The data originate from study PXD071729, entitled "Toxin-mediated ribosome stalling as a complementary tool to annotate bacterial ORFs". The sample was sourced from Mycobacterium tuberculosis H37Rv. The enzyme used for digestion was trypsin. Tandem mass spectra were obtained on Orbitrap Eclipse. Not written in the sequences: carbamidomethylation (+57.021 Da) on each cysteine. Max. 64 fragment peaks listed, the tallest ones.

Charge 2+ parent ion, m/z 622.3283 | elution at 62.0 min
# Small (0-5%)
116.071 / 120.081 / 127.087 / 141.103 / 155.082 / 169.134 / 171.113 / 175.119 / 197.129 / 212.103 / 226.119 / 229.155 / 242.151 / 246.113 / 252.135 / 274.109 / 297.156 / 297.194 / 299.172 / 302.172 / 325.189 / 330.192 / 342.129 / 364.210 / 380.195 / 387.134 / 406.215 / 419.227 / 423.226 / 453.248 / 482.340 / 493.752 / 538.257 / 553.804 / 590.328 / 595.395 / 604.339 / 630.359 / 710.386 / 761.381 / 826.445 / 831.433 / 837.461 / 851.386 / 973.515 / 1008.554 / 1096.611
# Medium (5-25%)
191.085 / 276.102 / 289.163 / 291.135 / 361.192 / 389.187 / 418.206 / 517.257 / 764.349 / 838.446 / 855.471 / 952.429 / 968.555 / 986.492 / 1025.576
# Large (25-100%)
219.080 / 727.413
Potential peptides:
  M(ox)AGLQPLVEGGR, probability 99%
Mods: oxidation on M1; Molecular formula: C52H90N16O17S; Error: +2.4 ppm; Intensity explained: 72%; Taxon: Mycobacterium tuberculosis; Observed mass: 1242.642 Da
Peaks accounted for:
m/z 175.119: y1
m/z 289.163: y3
m/z 418.206: y4
m/z 630.359: y6
m/z 727.413: y7
m/z 364.210: y7²⁺
m/z 855.471: y8
m/z 968.555: y9
m/z 1025.576: y10
m/z 1096.611: y11
m/z 219.080: b2
m/z 276.102: b3
m/z 389.187: b4
m/z 826.445: b8
m/z 710.386: y7-NH3
m/z 837.461: y8-H2O
m/z 838.446: y8-NH3
m/z 1008.554: y10-NH3
m/z 155.082: b2-CH4SO
m/z 212.103: b3-CH4SO
m/z 325.189: b4-CH4SO
m/z 453.248: b5-CH4SO
m/z 191.085: a2
m/z 361.192: a4
m/z 590.328: prec-CH4SO²⁺
m/z 171.113: GL internal
m/z 226.119: QP internal
m/z 242.151: LQ internal
m/z 299.172: GLQ internal